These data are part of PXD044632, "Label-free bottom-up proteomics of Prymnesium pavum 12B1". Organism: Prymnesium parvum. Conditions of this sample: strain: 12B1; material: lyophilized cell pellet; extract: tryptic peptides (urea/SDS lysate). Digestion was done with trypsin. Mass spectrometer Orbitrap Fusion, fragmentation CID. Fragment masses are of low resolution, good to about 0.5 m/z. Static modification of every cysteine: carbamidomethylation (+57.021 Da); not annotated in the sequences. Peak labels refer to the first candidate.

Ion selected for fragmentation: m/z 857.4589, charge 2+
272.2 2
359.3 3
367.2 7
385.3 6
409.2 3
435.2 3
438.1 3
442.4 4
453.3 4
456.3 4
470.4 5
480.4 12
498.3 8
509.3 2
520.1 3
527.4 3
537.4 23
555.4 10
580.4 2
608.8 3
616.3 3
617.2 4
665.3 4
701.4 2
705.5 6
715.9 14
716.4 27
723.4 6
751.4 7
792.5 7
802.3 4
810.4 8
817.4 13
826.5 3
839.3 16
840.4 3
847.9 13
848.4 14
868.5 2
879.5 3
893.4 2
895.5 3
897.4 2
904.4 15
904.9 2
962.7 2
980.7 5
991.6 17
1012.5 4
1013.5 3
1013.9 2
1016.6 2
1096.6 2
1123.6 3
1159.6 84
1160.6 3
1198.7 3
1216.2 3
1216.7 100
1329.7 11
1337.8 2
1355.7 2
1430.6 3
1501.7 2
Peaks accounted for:
- 359.3: y3
- 367.2: b4-H2O
- 385.3: b4
- 470.4: a5
- 480.4: b5-H2O
- 498.3: b5
- 527.4: a6
- 537.4: b6-H2O
- 555.4: b6
- 580.4: y11++
- 608.8: y12++
- 705.5: b8-H2O
- 715.9: y14++
- 716.4: y6
- 723.4: b8
- 792.5: b9-H2O
- 810.4: b9
- 817.4: y7
- 848.4: parent-H2O++
- 879.5: b10-H2O
- 897.4: b10
- 904.4: y8
- 980.7: b11-H2O
- 991.6: y9
- 1159.6: y11
- 1160.6: y11 M+1
- 1198.7: y12-H2O
- 1216.7: y12
- 1329.7: y13
- 1337.8: b14-H2O
- 1355.7: b14
What it could be:
1. IVATLGPASSTPEMLAR	almost certain
Calculated monoisotopic mass: 1712.9131 Da | Mass error: -5.7 ppm | Matched intensity: 77% | Cleavages seen: 9 of 16 | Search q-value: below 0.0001 | Protein match: Pyruvate kinase (AB1Y20_019140, A0AB34JQV2) | Protein positions: 71-87